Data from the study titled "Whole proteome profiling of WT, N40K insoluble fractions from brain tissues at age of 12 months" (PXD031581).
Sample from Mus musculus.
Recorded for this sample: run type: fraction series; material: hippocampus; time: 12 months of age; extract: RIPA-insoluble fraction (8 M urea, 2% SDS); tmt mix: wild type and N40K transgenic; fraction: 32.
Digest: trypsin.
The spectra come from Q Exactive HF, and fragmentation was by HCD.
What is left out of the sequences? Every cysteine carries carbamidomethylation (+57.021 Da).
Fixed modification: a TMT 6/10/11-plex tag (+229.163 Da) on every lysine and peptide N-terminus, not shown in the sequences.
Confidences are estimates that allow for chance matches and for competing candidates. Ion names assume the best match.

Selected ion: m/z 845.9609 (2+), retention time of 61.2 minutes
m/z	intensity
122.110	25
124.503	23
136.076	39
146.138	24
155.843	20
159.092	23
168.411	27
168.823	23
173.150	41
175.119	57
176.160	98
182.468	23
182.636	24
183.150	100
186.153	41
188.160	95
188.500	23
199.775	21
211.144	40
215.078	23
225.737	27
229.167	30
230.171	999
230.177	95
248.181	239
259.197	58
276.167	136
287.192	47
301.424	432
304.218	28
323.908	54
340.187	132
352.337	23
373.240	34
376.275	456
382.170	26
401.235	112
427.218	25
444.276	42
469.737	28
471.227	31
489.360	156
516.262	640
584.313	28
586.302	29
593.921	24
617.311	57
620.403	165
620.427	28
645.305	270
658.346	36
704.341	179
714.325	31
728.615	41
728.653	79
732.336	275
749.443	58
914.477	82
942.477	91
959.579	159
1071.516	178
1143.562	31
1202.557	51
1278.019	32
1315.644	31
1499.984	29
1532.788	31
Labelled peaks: 230.171: whole tag | 516.262: b3 | 376.275: y1 | 732.336: b5 | 645.305: b4 | 704.341: a5 | 1071.516: b8 | 620.403: y3 | 959.579: y6 | 489.360: y2 | 340.187: internal PIE | 401.235: b2 | 183.150: internal PI-CO | 942.477: b7 | 914.477: a7 | 259.197: a1 | 749.443: y4 | 617.311: a4 | 1202.557: b9 | 287.192: b1 | 211.144: internal PI | 373.240: a2 | 714.325: b5-H2O | 1315.644: b10 | 471.227: internal PIEM | 584.313: internal PIEMI | 427.218: internal ESPI
Candidate: GNDESPIEMIK (99%)
Modifications: only the fixed ones
Formula: C67[13C]8H125N15[15N]2O24S
Theoretical neutral mass: 1689.9013 Da
Error: +3.5 ppm
Explained intensity: 67%
Bond coverage: 9 of 10
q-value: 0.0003
From protein: WD repeat-containing protein 11 (Wdr11, Q8K1X1)
Species: Mus musculus
Stretches of unproven order: P6-I7